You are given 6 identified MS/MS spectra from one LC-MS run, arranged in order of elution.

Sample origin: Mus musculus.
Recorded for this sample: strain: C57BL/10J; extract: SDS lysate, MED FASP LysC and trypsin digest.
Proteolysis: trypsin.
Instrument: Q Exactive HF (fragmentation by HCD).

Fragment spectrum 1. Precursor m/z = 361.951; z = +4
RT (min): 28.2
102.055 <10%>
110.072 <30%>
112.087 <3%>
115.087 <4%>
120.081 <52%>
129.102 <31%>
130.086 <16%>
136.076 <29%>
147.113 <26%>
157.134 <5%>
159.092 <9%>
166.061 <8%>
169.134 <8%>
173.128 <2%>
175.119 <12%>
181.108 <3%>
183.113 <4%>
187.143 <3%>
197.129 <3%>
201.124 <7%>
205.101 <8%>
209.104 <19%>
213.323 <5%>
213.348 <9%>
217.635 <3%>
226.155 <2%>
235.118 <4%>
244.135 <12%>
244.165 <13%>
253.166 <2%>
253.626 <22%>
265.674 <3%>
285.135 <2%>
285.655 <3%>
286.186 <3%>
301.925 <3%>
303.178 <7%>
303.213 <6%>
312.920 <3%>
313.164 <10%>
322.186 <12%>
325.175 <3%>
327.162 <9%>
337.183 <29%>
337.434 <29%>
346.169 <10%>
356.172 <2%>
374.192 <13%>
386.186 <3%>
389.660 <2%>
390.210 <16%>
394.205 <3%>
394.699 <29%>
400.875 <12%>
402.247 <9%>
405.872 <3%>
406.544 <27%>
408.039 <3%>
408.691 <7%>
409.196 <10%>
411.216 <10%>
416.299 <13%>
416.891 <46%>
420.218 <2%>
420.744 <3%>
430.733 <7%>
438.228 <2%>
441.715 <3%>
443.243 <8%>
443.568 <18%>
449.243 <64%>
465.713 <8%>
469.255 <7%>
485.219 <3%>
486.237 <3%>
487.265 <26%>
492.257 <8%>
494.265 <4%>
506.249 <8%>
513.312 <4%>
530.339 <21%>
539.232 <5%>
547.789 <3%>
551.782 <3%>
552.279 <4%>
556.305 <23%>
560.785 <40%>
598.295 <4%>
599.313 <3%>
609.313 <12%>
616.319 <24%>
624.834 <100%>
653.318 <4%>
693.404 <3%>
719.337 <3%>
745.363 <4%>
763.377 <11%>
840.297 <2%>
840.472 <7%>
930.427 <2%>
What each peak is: 147.113: y1 +K | 303.213: y2 +R | 416.299: y3 +I | 530.339: y4 +N | 265.674: y4²⁺ | 693.404: y5 +Y | 840.472: y6 +F | 420.744: y6²⁺ | 556.305: y8²⁺ +RD | 624.834: y9²⁺ +H | 416.891: y9³⁺ | 312.920: y9⁴⁺ | 449.243: y10³⁺ +P | 337.183: y10⁴⁺ | 197.129: b2 +VP | 129.102: y1-H2O | 130.086: y1-NH3 | 286.186: y2-NH3 | 513.312: y4-NH3 | 547.789: y8-NH3²⁺ | 616.319: y9-NH3²⁺ | 506.249: b8-H2O²⁺ | 169.134: a2 | 235.118: internal-PH | 409.196: internal-HRD | 653.318: internal-PHRDF | 110.072: H immonium | 112.087: R-NH3 immonium | 120.081: F immonium | 136.076: Y immonium | 337.434: y10⁴⁺+i
Candidates, best first: {"VPHRDFYNIRK": "firm"}
Theoretical neutral mass: 1443.7735 Da
Share of listed intensity explained: 52%
Backbone bonds with an ion: 9 of 10
Order taken from the database: R4-D5

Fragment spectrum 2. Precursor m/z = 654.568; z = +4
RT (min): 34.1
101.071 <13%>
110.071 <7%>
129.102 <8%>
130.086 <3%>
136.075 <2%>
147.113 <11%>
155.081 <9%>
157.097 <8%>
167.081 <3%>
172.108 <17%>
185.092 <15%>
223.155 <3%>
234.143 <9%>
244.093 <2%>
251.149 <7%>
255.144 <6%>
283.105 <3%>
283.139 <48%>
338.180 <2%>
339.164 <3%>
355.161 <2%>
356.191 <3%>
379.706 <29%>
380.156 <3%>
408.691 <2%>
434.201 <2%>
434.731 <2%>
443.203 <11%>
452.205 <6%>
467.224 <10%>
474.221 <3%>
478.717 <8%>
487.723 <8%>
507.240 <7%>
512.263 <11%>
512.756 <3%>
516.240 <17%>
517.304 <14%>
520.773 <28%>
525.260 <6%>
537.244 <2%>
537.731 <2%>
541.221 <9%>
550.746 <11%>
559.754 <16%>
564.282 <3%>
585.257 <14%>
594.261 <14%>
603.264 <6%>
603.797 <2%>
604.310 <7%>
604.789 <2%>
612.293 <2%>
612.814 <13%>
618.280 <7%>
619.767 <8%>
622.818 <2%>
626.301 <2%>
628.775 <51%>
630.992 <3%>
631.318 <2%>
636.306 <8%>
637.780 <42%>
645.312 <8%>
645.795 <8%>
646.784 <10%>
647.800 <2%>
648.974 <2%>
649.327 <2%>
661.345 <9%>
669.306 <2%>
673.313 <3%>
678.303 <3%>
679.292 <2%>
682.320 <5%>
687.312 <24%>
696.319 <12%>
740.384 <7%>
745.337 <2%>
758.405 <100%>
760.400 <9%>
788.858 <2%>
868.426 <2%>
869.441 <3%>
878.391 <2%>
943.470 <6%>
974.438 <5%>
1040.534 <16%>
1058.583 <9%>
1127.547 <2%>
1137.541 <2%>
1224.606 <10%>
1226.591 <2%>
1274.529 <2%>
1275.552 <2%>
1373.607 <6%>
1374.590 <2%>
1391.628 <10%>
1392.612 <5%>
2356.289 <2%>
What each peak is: 147.113: y1 +K | 234.143: y2 +S | 517.304: y5 +PSV | 661.345: y7 +GS | 758.405: y8 +P | 379.706: y8²⁺ | 943.470: y10 +GQ | 1040.534: y11 +P | 520.773: y11²⁺ | 1127.547: y12 +S | 564.282: y12²⁺ | 1224.606: y13 +P | 612.814: y13²⁺ | 474.221: b5 | 618.280: b7 +SG | 408.691: b9²⁺ +PT | 452.205: b10²⁺ +S | 974.438: b11 +A | 487.723: b11²⁺ | 516.240: b12²⁺ +G | 559.754: b13²⁺ +S | 603.264: b14²⁺ +S | 646.784: b15²⁺ +S | 1391.628: b16 +V | 696.319: b16²⁺ | 129.102: y1-H2O | 130.086: y1-NH3 | 740.384: y8-H2O | 869.441: y9-NH3 | 434.731: y9-H2O²⁺ | 512.263: y11-NH3²⁺ | 604.310: y13-NH3²⁺ | 443.203: b10-H2O²⁺ | 478.717: b11-H2O²⁺ | 507.240: b12-H2O²⁺ | 550.746: b13-H2O²⁺ | 594.261: b14-H2O²⁺ | 1274.529: b15-H2O | 637.780: b15-H2O²⁺ | 1373.607: b16-H2O | 687.312: b16-H2O²⁺ | 101.071: a2 | 155.081: internal-GP | 157.097: internal-PS-CO | 167.081: internal-PS-H2O | 185.092: internal-PS | 283.139: internal-PGQ | 339.164: internal-PSPG | 467.224: internal-PSPGQ | 110.071: H immonium
Candidates, best first: {"GAHAHSGPTSAGSSSVPSPGQPGSPSVSK": "firm"}
Theoretical neutral mass: 2614.2372 Da
Share of listed intensity explained: 72%
Backbone bonds with an ion: 18 of 28
Order taken from the database: G1-H5, S6-G7, P8-T9, G20-Q21, G23-S24, P25-V27

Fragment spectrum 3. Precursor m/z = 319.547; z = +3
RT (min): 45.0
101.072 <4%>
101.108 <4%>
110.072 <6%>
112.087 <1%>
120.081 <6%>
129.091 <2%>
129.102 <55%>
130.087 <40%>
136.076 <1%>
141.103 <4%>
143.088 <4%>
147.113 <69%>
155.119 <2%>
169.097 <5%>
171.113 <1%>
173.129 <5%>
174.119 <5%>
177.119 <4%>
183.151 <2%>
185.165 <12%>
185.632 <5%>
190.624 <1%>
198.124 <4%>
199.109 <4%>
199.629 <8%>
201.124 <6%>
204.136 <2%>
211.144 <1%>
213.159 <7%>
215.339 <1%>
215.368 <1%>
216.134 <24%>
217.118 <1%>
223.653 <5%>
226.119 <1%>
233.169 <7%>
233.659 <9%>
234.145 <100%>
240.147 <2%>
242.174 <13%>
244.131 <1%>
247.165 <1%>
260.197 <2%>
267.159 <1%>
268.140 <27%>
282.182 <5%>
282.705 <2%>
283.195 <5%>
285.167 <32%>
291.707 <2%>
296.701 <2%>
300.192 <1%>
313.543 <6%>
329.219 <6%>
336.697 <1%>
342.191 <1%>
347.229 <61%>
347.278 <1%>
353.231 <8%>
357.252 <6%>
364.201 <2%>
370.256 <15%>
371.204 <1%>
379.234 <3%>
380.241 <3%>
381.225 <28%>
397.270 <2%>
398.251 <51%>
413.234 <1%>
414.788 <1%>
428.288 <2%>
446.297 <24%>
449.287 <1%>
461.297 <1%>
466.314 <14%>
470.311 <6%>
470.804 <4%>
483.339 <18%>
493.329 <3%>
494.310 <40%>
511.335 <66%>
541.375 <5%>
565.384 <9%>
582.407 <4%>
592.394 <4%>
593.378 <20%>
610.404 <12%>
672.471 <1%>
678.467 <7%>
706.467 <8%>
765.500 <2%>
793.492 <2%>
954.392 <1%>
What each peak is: 147.113: y1 +K | 234.145: y2 +S | 347.229: y3 +L | 174.119: y3²⁺ | 446.297: y4 +V | 223.653: y4²⁺ | 672.471: y6 +LL | 414.788: y7²⁺ +R | 285.167: b2 +QR | 143.088: b2²⁺ | 398.251: b3 +L | 199.629: b3²⁺ | 511.335: b4 +L | 610.404: b5 +V | 129.102: y1-H2O | 130.087: y1-NH3 | 216.134: y2-H2O | 217.118: y2-NH3 | 329.219: y3-H2O | 428.288: y4-H2O | 541.375: y5-H2O | 267.159: b2-H2O | 268.140: b2-NH3 | 380.241: b3-H2O | 381.225: b3-NH3 | 190.624: b3-H2O²⁺ | 493.329: b4-H2O | 494.310: b4-NH3 | 247.165: b4-H2O²⁺ | 592.394: b5-H2O | 593.378: b5-NH3 | 296.701: b5-H2O²⁺ | 706.467: b6-NH3 | 793.492: b7-NH3 | 101.072: a1 | 370.256: a3 | 483.339: a4 | 582.407: a5 | 313.543: precursor-H2O³⁺ | 173.129: internal-LS-CO | 185.165: internal-LV-CO | 201.124: internal-LS | 213.159: internal-LV | 282.182: internal-VLS-H2O | 300.192: internal-VLS | 101.108: K immonium | 112.087: R-NH3 immonium
Candidates, best first: {"QRLLVLSK": "firm"}
Theoretical neutral mass: 955.6179 Da
Share of listed intensity explained: 83%
Backbone bonds with an ion: 7 of 7
Order taken from the database: none

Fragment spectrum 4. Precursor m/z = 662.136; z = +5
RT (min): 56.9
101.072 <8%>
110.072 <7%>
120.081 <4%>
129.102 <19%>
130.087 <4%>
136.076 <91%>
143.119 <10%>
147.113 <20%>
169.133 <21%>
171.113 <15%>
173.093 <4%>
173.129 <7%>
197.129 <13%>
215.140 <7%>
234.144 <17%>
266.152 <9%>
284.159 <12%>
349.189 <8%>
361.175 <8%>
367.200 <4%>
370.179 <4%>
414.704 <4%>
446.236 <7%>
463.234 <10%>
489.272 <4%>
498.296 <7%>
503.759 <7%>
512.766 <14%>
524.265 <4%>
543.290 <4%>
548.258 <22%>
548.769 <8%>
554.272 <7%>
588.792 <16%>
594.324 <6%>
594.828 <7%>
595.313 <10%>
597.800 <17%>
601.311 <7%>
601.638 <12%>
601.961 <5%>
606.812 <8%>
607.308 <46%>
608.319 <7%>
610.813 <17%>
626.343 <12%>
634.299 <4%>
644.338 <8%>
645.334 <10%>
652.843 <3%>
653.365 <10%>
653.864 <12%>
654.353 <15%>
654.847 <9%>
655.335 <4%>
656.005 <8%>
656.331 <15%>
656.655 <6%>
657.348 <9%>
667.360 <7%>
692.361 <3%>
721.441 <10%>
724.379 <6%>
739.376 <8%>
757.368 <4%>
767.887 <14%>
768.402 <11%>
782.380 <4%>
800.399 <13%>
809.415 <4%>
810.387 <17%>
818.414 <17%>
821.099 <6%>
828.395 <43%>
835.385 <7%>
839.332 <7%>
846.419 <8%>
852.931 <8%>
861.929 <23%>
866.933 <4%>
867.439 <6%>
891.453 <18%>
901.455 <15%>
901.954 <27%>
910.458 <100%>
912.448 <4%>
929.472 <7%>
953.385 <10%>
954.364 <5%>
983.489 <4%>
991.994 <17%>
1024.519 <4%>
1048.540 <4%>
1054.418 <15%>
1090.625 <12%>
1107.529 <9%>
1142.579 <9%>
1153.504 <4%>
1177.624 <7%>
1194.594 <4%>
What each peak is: 147.113: y1 +K | 489.272: y4 +EGR | 626.343: y5 +H | 891.453: y7 +HQ | 446.236: y7²⁺ | 757.368: b6 | 828.395: b7 +A | 414.704: b7²⁺ | 463.234: b8²⁺ +P | 1024.519: b9 +V | 512.766: b9²⁺ | 606.812: b11²⁺ +ST | 129.102: y1-H2O | 130.087: y1-NH3 | 608.319: y5-H2O | 601.311: y10-H2O²⁺ | 809.415: y14-NH3²⁺ | 852.931: y15-NH3²⁺ | 901.455: y16-NH3²⁺ | 524.265: b4-H2O | 370.179: b6-H2O²⁺ | 810.387: b7-H2O | 503.759: b9-H2O²⁺ | 1194.594: b11-H2O | 597.800: b11-H2O²⁺ | 654.353: b12-H2O²⁺ | 654.847: b12-NH3²⁺ | 1142.579: b21-H2O²⁺ | 498.296: internal-PVSTL | 101.072: Q immonium | 110.072: H immonium | 136.076: Y immonium | 901.954: y16-NH3²⁺+i
Candidates, best first: {"EQRQQSAPVSTLYPSTSNLLTNHQHEGRK": "good"}
Theoretical neutral mass: 3305.6501 Da
Share of listed intensity explained: 37%
Backbone bonds with an ion: 9 of 28
Order taken from the database: E1-S6, S10-T11, L12-N22, H23-Q24, E26-R28

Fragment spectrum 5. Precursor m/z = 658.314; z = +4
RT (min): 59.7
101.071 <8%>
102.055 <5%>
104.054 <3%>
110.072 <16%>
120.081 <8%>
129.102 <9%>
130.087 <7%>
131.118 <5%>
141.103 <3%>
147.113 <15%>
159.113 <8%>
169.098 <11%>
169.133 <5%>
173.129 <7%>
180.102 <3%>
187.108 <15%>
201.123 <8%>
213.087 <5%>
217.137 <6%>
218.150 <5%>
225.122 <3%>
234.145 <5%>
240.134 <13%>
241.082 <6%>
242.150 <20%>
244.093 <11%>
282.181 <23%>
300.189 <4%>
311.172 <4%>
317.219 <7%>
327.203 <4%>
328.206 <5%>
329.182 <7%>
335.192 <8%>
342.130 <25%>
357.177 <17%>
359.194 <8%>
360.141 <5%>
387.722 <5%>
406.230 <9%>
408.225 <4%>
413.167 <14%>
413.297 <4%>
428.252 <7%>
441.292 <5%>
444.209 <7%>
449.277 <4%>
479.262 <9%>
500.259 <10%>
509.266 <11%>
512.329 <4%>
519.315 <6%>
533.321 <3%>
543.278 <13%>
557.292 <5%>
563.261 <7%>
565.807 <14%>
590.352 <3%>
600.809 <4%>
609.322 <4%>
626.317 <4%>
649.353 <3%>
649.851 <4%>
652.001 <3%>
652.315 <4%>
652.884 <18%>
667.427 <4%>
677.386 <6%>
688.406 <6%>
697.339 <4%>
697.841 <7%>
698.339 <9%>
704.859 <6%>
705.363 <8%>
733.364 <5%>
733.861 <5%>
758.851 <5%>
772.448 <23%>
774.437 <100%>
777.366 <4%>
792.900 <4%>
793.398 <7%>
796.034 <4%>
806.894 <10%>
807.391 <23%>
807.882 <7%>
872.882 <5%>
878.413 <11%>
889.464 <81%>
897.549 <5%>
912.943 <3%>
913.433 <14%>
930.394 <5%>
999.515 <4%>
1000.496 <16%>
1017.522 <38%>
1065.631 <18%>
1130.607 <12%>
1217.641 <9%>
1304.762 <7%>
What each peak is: 147.113: y1 +K | 218.150: y2 +A | 563.261: y5 +SEE | 777.366: y7 +DV | 878.413: y8 +T | 626.317: y16³⁺ | 796.034: y20³⁺ | 758.851: b12²⁺ | 129.102: y1-H2O | 130.087: y1-NH3 | 201.123: y2-NH3 | 329.182: y3-H2O | 217.137: a2 | 101.071: Q immonium | 102.055: E immonium | 104.054: M immonium | 110.072: H immonium | 120.081: F immonium
Candidates, best first: {"IMNHEERFQFPSHVTDVSEEAK": "good"}
Theoretical neutral mass: 2629.2231 Da
Share of listed intensity explained: 13%
Backbone bonds with an ion: 8 of 21
Order taken from the database: I1-M2, N3-E6, R7-S12, H13-V14, D16-V17, S18-E20
Probable second peptide in the scan: VSLQDPSALATSK/2 at m/z 658.86, with 187.108: b2 | 234.145: y2 | 335.192: y3 | 406.230: y4 | 428.252: b4 | 519.315: y5 | 543.278: b5 | 590.352: y6 | 677.386: y7 | 774.437: y8 | 889.464: y9 | 1017.522: y10 | 1130.607: y11 | 1217.641: y12

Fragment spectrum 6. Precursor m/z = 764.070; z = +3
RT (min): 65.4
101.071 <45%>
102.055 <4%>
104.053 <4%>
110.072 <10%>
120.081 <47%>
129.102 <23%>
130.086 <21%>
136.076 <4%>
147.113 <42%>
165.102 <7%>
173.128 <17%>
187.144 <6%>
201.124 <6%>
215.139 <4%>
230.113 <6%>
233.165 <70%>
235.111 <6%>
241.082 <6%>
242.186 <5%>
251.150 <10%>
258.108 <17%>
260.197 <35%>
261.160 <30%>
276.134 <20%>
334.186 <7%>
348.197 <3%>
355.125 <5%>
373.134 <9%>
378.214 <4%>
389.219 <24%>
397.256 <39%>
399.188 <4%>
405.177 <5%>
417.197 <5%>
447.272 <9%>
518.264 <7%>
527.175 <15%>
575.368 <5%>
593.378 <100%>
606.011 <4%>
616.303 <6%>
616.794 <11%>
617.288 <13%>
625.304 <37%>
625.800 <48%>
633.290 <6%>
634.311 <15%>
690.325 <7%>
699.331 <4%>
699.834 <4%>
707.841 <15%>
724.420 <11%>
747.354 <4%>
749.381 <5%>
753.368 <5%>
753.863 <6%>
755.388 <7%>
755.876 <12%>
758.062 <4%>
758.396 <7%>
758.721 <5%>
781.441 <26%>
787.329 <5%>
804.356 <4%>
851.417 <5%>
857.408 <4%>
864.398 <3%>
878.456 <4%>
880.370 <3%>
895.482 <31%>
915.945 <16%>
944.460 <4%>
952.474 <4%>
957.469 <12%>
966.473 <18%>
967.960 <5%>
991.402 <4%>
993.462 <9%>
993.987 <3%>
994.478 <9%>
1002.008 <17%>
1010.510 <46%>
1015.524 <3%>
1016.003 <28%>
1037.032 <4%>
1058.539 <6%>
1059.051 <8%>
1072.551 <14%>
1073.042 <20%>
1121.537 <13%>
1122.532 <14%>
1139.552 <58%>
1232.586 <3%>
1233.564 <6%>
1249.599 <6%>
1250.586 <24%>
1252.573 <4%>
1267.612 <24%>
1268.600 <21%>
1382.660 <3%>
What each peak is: 147.113: y1 +K | 260.197: y2 +L | 781.441: y13²⁺ | 201.124: b2 +SI | 753.368: b13²⁺ | 851.417: b15²⁺ +PV | 915.945: b16²⁺ +E | 966.473: b17²⁺ +T | 1016.003: b18²⁺ +V | 1072.551: b19²⁺ +L | 129.102: y1-H2O | 130.086: y1-NH3 | 242.186: y2-H2O | 1037.032: y18-NH3²⁺ | 957.469: b17-H2O²⁺ | 173.128: a2 | 758.062: precursor-H2O³⁺ | 758.396: precursor-NH3³⁺ | 102.055: E immonium | 136.076: Y immonium | 753.863: b13²⁺+i
Candidates, best first: {"SIGCDRPINYRTEPVETVLK": "good"}
Theoretical neutral mass: 2289.1787 Da
Share of listed intensity explained: 21%
Backbone bonds with an ion: 8 of 19
Order taken from the database: S1-I2, G3-P7, I8-E13, P14-V15
Probable second peptide in the scan: LFQEDNGMPVHLK/2 at m/z 764.39, with 261.160: b2 | 389.219: b3 | 397.256: y3 | 518.264: b4 | 593.378: y5 | 633.290: b5 | 724.420: y6 | 804.356: b7 | 895.482: y8 | 1010.510: y9 | 1139.552: y10 | 1267.612: y11